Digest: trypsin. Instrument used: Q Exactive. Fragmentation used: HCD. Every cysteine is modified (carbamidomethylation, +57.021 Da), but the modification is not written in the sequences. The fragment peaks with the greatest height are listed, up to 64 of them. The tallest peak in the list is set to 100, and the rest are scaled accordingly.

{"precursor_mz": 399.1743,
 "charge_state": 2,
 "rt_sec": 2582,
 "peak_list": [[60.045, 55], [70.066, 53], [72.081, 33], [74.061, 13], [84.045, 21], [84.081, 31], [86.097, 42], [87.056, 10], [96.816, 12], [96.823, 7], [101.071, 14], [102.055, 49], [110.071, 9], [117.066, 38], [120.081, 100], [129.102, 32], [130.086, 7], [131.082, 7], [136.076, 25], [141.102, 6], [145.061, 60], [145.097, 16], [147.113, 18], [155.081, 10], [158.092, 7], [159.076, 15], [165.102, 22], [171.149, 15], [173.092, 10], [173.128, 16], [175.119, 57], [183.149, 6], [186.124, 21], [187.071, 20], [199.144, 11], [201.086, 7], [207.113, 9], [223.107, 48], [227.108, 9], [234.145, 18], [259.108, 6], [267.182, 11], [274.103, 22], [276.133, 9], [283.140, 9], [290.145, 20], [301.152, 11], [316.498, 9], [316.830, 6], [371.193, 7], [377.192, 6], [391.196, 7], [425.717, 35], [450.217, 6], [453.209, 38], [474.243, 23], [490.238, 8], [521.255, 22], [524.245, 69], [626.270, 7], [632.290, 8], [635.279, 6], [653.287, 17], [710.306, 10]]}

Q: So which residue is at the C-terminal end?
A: Arginine, written R.

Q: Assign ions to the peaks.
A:
175.119	y_1 +R
290.145	y_2 +D
453.209	y_3 +Y
524.245	y_4 +A
653.287	y_5 +E
710.306	y_6 +G
145.061	b_2 +SG
274.103	b_3 +E
158.092	y_1-NH3
635.279	y_5-H2O
60.045	a_1
117.066	a_2
84.045	imm E-H2O
102.055	imm E
136.076	imm Y

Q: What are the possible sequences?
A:
1. SGEAYDR | 99%

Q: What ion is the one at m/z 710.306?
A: m/z 710.306 is labelled y_6, which refers to the last 6 residues (GEAYDR), charge 1+.

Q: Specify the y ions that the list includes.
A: y1, y2, y3, y4, y5 and y6.